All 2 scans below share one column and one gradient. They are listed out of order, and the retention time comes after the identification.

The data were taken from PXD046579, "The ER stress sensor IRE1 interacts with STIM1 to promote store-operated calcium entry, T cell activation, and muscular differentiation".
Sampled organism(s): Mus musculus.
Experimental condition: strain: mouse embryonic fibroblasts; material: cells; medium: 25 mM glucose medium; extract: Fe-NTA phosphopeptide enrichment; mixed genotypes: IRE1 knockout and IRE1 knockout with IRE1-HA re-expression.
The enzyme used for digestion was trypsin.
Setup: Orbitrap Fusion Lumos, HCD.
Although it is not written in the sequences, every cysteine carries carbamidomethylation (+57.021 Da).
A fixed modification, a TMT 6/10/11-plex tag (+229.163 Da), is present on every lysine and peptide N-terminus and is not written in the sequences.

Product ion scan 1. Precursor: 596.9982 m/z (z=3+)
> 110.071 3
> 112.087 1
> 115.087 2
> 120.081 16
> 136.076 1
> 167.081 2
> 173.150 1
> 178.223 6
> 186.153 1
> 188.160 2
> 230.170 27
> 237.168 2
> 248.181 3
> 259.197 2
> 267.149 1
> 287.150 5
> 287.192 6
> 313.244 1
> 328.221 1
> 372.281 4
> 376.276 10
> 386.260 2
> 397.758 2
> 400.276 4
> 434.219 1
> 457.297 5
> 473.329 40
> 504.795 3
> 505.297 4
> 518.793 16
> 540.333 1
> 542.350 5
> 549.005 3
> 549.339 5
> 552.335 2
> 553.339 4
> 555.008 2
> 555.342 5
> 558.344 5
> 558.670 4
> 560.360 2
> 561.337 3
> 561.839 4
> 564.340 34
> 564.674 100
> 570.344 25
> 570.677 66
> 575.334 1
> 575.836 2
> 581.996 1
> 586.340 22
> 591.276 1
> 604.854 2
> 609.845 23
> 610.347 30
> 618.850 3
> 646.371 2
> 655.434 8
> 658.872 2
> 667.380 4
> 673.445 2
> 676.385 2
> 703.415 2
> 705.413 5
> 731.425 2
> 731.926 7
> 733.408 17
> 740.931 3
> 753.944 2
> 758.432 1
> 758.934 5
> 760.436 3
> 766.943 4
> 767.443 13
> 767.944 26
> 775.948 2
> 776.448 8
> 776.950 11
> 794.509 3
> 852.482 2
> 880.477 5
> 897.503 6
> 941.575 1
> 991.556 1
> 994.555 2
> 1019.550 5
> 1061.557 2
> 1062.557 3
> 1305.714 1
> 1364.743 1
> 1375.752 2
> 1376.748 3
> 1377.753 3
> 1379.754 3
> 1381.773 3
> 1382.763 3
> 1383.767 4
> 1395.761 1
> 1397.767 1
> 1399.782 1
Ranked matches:
1) GIGEFFRLS[Phospho]PK, 99%
Peak assignments: 376.276 [y1]; 473.329 [y2]; 237.168 [y2++]; 287.192 [b1]; 400.276 [b2]; 457.297 [b3]; 586.340 [b4]; 733.408 [b5]; 880.477 [b6]; 518.793 [b7++]; 575.334 [b8++]; 542.350 [y3-H3PO4]; 655.434 [y4-H3PO4]; 328.221 [y4-H3PO4++]; 553.339 [y7-H3PO4++]; 646.371 [y9-H3PO4++]; 1019.550 [b7-NH3]; 609.845 [b9-H3PO4++]; 259.197 [a1]; 372.281 [a2]; 558.344 [a4]; 705.413 [a5]; 852.482 [a6]; 564.340 [prec-H3PO4+++]; 112.087 [imm R-NH3]; 120.081 [imm F]; 230.170 [cleaved tag]; 610.347 [b9-H3PO4++ 13C]
Retention time: 182.1 min

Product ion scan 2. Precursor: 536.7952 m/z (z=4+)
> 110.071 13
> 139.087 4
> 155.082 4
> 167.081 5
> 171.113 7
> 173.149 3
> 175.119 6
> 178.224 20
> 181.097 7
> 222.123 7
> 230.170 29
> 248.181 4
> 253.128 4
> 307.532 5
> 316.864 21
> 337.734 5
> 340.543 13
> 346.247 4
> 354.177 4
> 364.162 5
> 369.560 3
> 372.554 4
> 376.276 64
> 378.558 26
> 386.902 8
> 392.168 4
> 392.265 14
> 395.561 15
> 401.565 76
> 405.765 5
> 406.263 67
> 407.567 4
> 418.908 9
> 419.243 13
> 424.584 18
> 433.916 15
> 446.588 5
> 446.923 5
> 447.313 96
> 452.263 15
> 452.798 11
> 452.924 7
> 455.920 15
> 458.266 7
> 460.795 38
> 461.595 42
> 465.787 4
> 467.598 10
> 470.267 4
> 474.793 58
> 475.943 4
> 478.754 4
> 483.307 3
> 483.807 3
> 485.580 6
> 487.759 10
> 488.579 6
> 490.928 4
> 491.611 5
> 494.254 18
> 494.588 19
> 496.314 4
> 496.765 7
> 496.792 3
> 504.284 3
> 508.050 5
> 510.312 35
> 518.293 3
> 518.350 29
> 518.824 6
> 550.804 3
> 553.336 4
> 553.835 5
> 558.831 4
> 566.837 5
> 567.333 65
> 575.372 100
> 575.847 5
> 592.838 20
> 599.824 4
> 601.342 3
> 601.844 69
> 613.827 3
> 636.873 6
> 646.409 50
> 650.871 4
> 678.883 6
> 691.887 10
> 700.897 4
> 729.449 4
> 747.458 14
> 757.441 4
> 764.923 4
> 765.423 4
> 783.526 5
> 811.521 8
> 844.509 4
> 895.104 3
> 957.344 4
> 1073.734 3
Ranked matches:
1) KSHHANS[Phospho]PTAGAAK, 99%
Peak assignments: 376.276 [y1]; 447.313 [y2]; 518.350 [y3]; 575.372 [y4]; 646.409 [y5]; 747.458 [y6]; 844.509 [y7]; 337.734 [b2++]; 811.521 [b3]; 406.263 [b3++]; 474.793 [b4++]; 316.864 [b4+++]; 510.312 [b5++]; 340.543 [b5+++]; 567.333 [b6++]; 378.558 [b6+++]; 729.449 [y6-H2O]; 465.787 [b4-H2O++]; 601.844 [b7-H3PO4++]; 700.897 [b9-H3PO4++]; 764.923 [b11-H3PO4++]; 783.526 [a3]; 110.071 [imm H]; 230.170 [cleaved tag]; 765.423 [b11-H3PO4++ 13C]
Retention time: 28.2 min